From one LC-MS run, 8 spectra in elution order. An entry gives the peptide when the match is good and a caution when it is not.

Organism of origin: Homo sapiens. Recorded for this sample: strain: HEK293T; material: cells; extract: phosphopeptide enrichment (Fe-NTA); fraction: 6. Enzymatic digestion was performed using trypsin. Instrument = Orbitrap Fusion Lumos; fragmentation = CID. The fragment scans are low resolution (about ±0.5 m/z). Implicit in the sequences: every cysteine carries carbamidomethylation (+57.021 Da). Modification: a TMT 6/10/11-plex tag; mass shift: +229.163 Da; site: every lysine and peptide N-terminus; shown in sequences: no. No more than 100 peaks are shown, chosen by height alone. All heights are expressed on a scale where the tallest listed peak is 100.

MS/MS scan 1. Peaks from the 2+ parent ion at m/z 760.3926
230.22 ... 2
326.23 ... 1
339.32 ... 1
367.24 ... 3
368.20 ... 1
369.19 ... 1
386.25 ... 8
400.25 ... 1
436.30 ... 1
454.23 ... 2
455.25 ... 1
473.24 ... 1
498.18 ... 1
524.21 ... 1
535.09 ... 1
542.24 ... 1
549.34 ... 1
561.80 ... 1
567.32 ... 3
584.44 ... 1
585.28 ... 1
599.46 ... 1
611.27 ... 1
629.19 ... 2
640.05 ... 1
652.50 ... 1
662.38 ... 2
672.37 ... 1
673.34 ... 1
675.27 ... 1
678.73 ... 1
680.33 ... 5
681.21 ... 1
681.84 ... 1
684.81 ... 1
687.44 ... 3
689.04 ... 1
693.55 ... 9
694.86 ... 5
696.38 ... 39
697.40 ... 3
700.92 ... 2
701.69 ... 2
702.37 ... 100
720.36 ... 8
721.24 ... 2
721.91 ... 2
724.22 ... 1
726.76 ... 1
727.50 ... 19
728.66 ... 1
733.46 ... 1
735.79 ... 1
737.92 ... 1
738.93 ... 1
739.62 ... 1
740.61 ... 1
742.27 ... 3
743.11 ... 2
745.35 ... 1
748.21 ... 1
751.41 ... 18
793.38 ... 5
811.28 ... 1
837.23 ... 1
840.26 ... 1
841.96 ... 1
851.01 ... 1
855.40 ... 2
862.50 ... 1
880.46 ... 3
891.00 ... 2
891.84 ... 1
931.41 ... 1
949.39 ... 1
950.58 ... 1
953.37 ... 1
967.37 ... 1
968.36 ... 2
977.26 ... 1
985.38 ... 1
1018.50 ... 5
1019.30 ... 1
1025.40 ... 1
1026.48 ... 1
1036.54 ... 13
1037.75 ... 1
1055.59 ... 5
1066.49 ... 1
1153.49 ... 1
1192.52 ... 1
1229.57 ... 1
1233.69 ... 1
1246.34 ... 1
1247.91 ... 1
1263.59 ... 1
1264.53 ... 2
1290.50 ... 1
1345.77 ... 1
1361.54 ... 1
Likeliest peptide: HSLLLSSS[+79.9663]PNR
ID confidence: 0.75
Not ruled out: HSLLLSS[+79.9663]SPNR, 0.20
The fragments leave the site open.
Neutral mass: 1518.771 Da
Interpreted peaks for the first candidate:
b1 367.24
y3 386.25
b2 454.23
b3 567.32
b4-H2O 662.38
b4 680.33
b4 M+1 681.21
y6 727.50
y6 M+1 728.66
y7-H3PO4 742.27
y7-H3PO4 M+1 743.11
precursor-H2O++ 751.41
b5 793.38
y8-H3PO4 855.40
b6 880.46
b8-H3PO4 1036.54
y10-H3PO4 1055.59

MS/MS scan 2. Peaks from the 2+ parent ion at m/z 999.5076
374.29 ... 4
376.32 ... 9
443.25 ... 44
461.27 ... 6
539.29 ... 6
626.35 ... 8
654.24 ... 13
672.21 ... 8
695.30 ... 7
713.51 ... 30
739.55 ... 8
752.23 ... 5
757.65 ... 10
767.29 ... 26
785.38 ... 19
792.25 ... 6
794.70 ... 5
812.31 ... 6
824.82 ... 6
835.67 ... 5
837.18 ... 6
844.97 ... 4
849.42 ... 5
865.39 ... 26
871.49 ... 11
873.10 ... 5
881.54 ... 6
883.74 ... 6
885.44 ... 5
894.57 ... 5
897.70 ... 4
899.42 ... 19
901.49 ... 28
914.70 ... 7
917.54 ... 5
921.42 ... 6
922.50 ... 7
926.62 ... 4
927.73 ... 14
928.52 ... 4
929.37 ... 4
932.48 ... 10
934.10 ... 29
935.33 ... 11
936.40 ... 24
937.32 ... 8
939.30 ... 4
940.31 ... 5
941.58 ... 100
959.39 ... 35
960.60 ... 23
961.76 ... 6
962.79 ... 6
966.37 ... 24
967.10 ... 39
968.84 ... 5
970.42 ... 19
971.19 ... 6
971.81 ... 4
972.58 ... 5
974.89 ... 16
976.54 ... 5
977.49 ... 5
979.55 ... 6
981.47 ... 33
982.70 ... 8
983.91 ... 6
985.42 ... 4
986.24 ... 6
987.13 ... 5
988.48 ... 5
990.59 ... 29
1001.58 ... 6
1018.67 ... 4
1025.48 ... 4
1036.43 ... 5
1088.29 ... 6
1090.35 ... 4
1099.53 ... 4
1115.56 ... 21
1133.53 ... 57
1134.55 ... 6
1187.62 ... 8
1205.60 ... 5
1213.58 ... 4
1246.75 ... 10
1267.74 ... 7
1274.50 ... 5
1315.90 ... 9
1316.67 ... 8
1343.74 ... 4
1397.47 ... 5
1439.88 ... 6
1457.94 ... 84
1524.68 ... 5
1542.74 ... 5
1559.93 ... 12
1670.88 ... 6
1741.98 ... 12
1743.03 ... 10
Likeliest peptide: SGS[+79.9663]PNLPHSVSSYK
ID confidence: 0.98
Neutral mass: 1997.001 Da
Interpreted peaks:
b2 374.29
y1 376.32
b3-H3PO4 443.25
y2 539.29
y3 626.35
b5-H3PO4 654.24
y4-H2O 695.30
y4 713.51
b5 752.23
b6-H3PO4 767.29
b6 865.39
y6-H2O 881.54
y6 899.42
precursor-H2O++ 990.59
b8-H3PO4 1001.58
y7-H2O 1018.67
y7 1036.43
b8 1099.53
y8-H2O 1115.56
y8 1133.53
y8 M+1 1134.55
b10-H3PO4 1187.62
y9 1246.75
b11-H3PO4 1274.50
y10-NH3 1343.74
y11-H2O 1439.88
y11 1457.94
b13-H3PO4 1524.68

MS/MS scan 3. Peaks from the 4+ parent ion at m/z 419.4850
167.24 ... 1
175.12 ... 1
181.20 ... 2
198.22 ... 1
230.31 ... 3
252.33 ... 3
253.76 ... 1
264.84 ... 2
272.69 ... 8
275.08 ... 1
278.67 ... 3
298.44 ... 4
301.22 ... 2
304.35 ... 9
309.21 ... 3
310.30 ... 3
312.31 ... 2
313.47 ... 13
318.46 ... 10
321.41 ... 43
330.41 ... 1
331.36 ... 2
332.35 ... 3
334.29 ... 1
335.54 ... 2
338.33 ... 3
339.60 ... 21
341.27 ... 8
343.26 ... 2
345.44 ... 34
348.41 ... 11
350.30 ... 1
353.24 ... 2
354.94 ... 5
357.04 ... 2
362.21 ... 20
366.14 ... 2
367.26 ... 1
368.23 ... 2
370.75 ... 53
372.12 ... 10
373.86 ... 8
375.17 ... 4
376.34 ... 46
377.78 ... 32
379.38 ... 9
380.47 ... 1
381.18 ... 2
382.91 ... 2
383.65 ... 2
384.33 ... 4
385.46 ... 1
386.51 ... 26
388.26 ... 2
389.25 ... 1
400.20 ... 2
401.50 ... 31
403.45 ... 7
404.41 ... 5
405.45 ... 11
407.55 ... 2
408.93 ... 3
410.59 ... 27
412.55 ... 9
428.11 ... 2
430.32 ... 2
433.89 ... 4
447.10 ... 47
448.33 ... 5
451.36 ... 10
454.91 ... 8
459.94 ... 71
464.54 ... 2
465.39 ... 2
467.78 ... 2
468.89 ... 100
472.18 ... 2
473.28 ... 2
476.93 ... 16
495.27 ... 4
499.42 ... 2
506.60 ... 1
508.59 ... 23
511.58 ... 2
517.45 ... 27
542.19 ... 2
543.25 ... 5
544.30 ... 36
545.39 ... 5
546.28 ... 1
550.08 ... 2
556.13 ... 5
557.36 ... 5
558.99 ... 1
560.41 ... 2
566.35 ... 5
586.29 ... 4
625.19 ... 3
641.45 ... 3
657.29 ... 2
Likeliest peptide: TPQS[+79.9663]PTLPPAK
ID confidence: 0.95
Neutral mass: 1673.911 Da
Interpreted peaks:
y4++ 321.41
y1 376.34
y5++ 377.78
b5++ 410.59
b6-H3PO4++ 412.55
y2 447.10
b7-H3PO4++ 468.89
y7++ 476.93
b8-H3PO4++ 517.45
y3 544.30
y3 M+1 545.39

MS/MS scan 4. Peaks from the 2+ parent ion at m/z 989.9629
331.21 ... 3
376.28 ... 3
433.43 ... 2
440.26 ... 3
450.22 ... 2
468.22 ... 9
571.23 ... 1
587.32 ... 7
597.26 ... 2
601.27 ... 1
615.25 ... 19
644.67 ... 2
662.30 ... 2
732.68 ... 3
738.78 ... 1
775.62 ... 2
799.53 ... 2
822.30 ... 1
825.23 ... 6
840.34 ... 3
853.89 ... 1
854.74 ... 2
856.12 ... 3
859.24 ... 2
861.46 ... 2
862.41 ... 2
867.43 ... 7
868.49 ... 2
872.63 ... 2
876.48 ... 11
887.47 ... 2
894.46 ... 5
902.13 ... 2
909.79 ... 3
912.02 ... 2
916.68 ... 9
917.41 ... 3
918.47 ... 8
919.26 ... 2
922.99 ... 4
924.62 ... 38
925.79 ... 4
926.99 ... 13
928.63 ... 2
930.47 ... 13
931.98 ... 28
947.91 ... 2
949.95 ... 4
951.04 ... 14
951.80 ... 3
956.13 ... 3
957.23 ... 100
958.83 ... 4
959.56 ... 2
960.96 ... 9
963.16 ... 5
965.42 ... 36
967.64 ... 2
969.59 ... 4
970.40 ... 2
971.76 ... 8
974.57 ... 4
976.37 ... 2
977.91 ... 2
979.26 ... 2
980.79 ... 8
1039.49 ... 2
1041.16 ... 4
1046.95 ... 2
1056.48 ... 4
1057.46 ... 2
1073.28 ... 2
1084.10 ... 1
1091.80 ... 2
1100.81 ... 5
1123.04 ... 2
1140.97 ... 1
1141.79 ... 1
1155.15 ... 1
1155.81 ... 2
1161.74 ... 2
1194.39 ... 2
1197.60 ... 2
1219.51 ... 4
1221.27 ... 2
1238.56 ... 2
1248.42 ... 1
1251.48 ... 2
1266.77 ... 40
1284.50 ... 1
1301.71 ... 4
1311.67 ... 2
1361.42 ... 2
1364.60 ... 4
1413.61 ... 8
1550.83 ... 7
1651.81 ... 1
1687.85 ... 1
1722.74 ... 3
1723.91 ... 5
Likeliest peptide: THFPQFS[+79.9663]YSASIRE
ID confidence: 0.90
Not ruled out: THFPQFSYS[+79.9663]ASIRE, 0.05
The fragments leave the site open.
Neutral mass: 1977.911 Da
Interpreted peaks for the first candidate:
b1 331.21
a2 440.26
b2 468.22
a3 587.32
b3 615.25
y6 662.30
b5 840.34
b13-H3PO4++ 867.43
y8-H3PO4 894.46
b13++ 916.68
b6-H2O 969.59
precursor-H2O++ 980.79
b7-H3PO4 1056.48
b7-H3PO4 M+1 1057.46
b8-H3PO4 1219.51
y11-H3PO4 1266.77
y11 1364.60
y12-H3PO4 1413.61
y13-H3PO4 1550.83

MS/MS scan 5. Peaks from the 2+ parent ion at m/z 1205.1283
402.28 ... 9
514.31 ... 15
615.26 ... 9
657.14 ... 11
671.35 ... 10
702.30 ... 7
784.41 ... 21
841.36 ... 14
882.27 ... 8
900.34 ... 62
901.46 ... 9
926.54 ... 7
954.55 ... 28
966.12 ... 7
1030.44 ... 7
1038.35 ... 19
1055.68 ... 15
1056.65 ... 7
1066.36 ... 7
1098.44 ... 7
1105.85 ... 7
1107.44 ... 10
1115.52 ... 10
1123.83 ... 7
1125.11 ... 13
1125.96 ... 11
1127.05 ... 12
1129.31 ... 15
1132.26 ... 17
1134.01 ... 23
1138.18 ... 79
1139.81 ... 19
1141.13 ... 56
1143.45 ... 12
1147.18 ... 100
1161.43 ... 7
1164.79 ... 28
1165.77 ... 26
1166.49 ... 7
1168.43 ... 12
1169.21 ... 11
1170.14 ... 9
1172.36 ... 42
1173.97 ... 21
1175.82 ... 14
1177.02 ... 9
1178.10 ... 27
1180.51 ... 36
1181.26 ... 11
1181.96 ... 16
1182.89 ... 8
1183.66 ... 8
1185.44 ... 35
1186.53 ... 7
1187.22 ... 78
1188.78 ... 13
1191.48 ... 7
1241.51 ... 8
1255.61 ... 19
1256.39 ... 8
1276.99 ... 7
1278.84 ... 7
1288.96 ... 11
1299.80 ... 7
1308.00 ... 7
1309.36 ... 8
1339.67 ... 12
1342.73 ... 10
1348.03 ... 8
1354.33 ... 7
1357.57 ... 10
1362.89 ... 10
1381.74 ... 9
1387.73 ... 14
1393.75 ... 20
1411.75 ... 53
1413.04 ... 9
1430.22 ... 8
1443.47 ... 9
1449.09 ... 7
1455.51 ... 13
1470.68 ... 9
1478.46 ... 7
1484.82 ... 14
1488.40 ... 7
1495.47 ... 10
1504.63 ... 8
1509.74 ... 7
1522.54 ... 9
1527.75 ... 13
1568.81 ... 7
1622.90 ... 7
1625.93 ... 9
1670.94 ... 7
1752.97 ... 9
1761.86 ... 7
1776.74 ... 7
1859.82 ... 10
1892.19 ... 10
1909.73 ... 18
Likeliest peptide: TAPTALGITLSSS[+79.9663]PTSTPELR
ID confidence: 0.95
Neutral mass: 2408.242 Da
Interpreted peaks:
b2 402.28
y4 514.31
y5 615.26
b5 671.35
y6 702.30
b6 784.41
b7 841.36
y8 900.34
y8 M+1 901.46
a8 926.54
b8 954.55
b9 1055.68
y11-H3PO4 1143.45
y11 1241.51
b11 1255.61
b12 1342.73
y13-H3PO4 1357.57
b13-H3PO4 1411.75
y13 1455.51
y14-H3PO4 1470.68
b13 1509.74
y15-H3PO4 1527.75
y14 1568.81
y15 1625.93
b16-H2O 1776.74

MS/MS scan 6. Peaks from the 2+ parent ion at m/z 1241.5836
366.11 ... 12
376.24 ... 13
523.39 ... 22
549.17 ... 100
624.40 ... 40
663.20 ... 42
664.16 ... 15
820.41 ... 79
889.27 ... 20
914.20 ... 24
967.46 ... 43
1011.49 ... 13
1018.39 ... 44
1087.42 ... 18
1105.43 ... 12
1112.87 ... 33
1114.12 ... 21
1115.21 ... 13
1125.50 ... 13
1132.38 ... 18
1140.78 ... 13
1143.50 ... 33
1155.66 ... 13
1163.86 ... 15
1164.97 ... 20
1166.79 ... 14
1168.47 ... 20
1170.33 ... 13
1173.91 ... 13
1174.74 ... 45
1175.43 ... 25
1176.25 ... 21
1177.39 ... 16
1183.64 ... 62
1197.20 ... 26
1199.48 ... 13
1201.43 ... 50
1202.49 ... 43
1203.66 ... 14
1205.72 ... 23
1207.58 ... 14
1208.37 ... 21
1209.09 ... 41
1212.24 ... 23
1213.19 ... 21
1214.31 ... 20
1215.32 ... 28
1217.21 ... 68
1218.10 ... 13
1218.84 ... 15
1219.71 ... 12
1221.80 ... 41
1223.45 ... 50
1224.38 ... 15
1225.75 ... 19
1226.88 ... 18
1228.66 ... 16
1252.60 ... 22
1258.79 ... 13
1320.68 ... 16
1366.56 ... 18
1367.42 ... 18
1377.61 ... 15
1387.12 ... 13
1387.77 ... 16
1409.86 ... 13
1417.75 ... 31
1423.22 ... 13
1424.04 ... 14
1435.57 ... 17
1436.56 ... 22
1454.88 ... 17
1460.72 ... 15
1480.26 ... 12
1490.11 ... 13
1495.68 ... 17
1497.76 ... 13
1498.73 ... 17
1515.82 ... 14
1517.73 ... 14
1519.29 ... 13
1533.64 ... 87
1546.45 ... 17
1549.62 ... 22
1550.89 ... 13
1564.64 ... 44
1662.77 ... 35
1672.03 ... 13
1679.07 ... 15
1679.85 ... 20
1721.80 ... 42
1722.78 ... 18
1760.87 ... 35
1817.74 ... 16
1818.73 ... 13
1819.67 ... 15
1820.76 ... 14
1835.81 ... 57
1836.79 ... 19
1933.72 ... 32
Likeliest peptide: GFDNPEENS[+79.9663]SEFPVTFK
ID confidence: 0.70
Not ruled out: GFDNPEENSS[+79.9663]EFPVTFK, 0.30
The fragments leave the site open.
Neutral mass: 2481.153 Da
Interpreted peaks for the first candidate:
y1 376.24
y2 523.39
b3 549.17
y3 624.40
b4 663.20
b4 M+1 664.16
y5 820.41
b6 889.27
y6 967.46
b7 1018.39
b8 1132.38
y8 1183.64
b9-H3PO4 1201.43
b9-H3PO4 M+1 1202.49
y9-H3PO4 1252.60
y10-H3PO4 1366.56
y10-H3PO4 M+1 1367.42
y11-H3PO4 1495.68
b12-H3PO4 1564.64
y13-H3PO4 1721.80
y14-H3PO4 1835.81
y14-H3PO4 M+1 1836.79
y14 1933.72

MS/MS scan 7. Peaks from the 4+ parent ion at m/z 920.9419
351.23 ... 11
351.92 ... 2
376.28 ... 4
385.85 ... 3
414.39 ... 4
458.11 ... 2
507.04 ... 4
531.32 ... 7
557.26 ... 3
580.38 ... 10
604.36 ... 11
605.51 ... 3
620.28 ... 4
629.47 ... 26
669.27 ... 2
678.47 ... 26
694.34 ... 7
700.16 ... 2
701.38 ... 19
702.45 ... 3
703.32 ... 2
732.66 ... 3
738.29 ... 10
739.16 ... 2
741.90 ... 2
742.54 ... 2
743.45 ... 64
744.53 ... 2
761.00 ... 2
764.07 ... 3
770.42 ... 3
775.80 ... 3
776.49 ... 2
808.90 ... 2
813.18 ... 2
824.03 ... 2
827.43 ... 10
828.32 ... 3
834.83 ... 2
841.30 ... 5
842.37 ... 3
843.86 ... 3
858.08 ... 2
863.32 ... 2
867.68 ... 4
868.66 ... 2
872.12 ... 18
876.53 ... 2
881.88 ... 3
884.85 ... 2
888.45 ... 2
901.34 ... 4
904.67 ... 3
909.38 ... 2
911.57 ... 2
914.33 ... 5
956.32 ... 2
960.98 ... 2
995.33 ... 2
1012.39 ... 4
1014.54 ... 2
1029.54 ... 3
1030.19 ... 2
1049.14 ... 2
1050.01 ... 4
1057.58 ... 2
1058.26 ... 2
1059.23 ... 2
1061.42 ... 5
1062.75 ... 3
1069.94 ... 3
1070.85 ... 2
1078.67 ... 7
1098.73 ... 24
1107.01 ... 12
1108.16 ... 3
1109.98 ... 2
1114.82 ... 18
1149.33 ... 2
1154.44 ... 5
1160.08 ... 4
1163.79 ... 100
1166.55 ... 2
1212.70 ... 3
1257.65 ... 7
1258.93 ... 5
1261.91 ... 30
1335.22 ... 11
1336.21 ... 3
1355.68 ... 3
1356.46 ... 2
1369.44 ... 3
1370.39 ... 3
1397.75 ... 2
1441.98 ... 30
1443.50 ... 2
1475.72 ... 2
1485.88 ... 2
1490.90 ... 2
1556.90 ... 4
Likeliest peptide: SWSEES[+79.9663]LKPSDNEQGLPVFSGS[+79.9663]PPMK
ID confidence: 0.40
Not ruled out: SWS[+79.9663]EESLKPSDNEQGLPVFSGS[+79.9663]PPMK, 0.35; S[+79.9663]WSEESLKPSDNEQGLPVFSGS[+79.9663]PPMK, 0.15
The fragments leave the site open.
Neutral mass: 3679.738 Da
Interpreted peaks for the first candidate:
y4++ 351.23
y1 376.28
y5-H3PO4++ 385.85
y6-H3PO4++ 414.39
y8-H3PO4++ 531.32
y8++ 580.38
y3 604.36
y3 M+1 605.51
y10-H3PO4++ 629.47
y10++ 678.47
b8-H3PO4++ 694.34
y4 701.38
y4 M+1 702.45
y5-H3PO4 770.42
y6-H3PO4 or y13++ 827.43
b11-H3PO4++ 843.86
y7 1012.39
b14-H3PO4++ 1029.54
b14++ 1078.67
y18++ 1098.73
b15++ 1107.01
b16-H3PO4++ 1114.82
b16++ 1163.79
y10-H3PO4 1257.65
b18++ 1261.91
b19++ 1335.22
y10 1355.68
b22-H3PO4++ 1441.98

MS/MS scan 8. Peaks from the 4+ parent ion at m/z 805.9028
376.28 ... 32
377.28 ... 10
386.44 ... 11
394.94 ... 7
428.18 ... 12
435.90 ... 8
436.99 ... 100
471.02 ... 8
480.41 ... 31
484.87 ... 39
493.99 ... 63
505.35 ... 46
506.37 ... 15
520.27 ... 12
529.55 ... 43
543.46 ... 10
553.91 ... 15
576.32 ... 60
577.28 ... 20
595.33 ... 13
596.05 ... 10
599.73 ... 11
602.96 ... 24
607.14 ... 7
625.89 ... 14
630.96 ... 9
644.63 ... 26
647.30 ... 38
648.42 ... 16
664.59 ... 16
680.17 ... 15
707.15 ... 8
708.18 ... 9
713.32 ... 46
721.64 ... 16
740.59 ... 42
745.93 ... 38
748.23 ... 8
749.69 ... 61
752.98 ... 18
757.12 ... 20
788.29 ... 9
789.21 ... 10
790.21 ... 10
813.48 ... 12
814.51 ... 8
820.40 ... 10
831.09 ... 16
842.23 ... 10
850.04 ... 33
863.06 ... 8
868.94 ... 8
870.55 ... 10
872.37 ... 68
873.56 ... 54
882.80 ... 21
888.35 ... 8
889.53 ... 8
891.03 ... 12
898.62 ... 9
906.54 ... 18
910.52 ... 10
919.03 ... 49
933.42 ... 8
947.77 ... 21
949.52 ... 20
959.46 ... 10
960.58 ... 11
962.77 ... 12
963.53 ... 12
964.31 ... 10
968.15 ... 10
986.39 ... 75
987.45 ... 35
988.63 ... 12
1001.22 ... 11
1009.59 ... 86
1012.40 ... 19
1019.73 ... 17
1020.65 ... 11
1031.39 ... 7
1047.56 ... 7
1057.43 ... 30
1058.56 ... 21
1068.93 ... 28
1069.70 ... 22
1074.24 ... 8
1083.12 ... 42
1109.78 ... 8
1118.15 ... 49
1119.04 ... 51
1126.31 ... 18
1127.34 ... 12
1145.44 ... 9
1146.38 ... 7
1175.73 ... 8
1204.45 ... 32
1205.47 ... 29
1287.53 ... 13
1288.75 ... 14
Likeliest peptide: SS[+79.9663]GTASSVAFT[+79.9663]PLQGLEIVNPQAAEK
ID confidence: 0.30
Not ruled out: S[+79.9663]SGTASSVAFT[+79.9663]PLQGLEIVNPQAAEK, 0.25; SSGT[+79.9663]ASSVAFT[+79.9663]PLQGLEIVNPQAAEK, 0.15; SSGTAS[+79.9663]SVAFT[+79.9663]PLQGLEIVNPQAAEK, 0.10
The fragments leave the site open.
Neutral mass: 3219.582 Da
Interpreted peaks for the first candidate:
y1 376.28
y1 M+1 377.28
y6++ 436.99
y2 505.35
y2 M+1 506.37
y8++ 543.46
y3 576.32
y3 M+1 577.28
y4 647.30
y4 M+1 648.42
b5 713.32
b13-H3PO4++ or y12++ 749.69
y13++ or b14-H3PO4++ 813.48
y6 872.37
b8-H3PO4 888.35
b15++ 891.03
b16-H3PO4++ 898.62
b9-H3PO4 959.46
y7 or b8 986.39
b18-H3PO4++ 1019.73
b9 1057.43
b9 M+1 1058.56
y18++ or b19++ 1118.15
b20-H3PO4++ 1126.31
b10 1204.45
b10 M+1 1205.47
b11-H3PO4 or b22++ 1287.53